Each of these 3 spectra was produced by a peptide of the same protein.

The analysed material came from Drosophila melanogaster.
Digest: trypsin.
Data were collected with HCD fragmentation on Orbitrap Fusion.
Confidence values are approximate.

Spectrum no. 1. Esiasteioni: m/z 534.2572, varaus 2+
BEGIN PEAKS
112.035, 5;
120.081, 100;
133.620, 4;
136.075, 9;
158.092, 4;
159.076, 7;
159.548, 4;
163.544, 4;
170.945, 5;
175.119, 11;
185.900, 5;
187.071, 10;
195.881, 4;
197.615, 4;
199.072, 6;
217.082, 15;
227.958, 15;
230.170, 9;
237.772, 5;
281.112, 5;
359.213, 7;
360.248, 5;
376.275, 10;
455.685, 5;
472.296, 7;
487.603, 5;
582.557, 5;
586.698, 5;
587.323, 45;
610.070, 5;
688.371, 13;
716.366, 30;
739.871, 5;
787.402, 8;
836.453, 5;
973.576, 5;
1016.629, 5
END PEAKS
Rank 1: [+229.1629]-ELDEAFD
Confidence: good
Next best: none
Assignments: imm. F 120.081, b3+ 587.323, b4+ 716.366, a4+ 688.371, tag ion 230.170, b5+ 787.402, b2+ 472.296, b1+ 359.213, y2+ 281.112

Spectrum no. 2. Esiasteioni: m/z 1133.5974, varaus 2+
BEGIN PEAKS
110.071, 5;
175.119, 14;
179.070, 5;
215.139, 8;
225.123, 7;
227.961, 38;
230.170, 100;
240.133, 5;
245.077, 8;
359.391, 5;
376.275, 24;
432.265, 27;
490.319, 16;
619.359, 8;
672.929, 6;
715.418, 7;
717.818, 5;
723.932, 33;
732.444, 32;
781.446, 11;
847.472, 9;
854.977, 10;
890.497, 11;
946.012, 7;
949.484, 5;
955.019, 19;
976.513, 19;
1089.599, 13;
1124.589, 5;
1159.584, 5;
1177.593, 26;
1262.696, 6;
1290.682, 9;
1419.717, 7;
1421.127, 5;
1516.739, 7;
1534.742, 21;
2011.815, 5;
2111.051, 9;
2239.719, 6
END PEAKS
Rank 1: ELDEAFDK[+229.1629]IEDLENK[+229.1629]
Confidence: firm
Next best: none
Assignments: tag ion 230.170, y8++ 723.932, y4+ 732.444, b8+ 1177.593, y1+ 376.275, b11+ 1534.742, y6+ 976.513, y12++ 955.019, y2+ 490.319, y7+ 1089.599, y9++ 781.446, y11++ 890.497, y10++ 854.977, y5+ 847.472, b9+ 1290.682, int(DE) 245.077, a2+ 215.139, y3+ 619.359, b10+ 1419.717, b11-H2O+ 1516.739, y4-NH3+ 715.418, b2-H2O+ 225.123, y12-H2O++ 946.012, precursor-H2O++ 1124.589, b8-H2O+ 1159.584

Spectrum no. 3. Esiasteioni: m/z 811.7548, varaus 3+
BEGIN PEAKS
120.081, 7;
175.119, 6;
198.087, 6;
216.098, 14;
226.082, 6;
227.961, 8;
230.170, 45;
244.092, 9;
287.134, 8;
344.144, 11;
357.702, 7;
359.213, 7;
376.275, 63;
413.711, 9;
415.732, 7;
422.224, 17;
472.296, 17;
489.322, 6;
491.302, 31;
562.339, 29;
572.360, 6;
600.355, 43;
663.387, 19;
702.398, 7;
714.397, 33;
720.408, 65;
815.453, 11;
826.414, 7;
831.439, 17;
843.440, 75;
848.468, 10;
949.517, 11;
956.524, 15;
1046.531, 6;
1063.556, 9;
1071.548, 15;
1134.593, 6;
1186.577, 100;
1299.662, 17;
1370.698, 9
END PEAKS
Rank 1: [+229.1629]-T[+27.9949]LQNELDDLANTQGTADK[+229.1629]
Confidence: good
Next best: none
Assignments: b8+ 1186.577, b5+ 843.440, y5+ 720.408, y1+ 376.275, tag ion 230.170, b3+ 600.355, b4+ 714.397, y2+ 491.302, y3+ 562.339, y4+ 663.387, y6-NH3+ 831.439, b9+ 1299.662, b2+ 472.296, b7+ 1071.548, b6+ 956.524, int(NT) 216.098, int(LDD) 344.144, y7+ 949.517, y6+ 848.468, b10+ 1370.698, y8+ 1063.556, int(NE) 244.092, int(ANT) 287.134, y5-H2O+ 702.398, b1+ 359.213, b5-NH3+ 826.414, y6-H2O++ 415.732, y9+ 1134.593, int(NE-H2O) 226.082, int(NT-H2O) 198.087, y8-NH3+ 1046.531, a3+ 572.360

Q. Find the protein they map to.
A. Myosin heavy chain, non-muscle (zip, Q99323).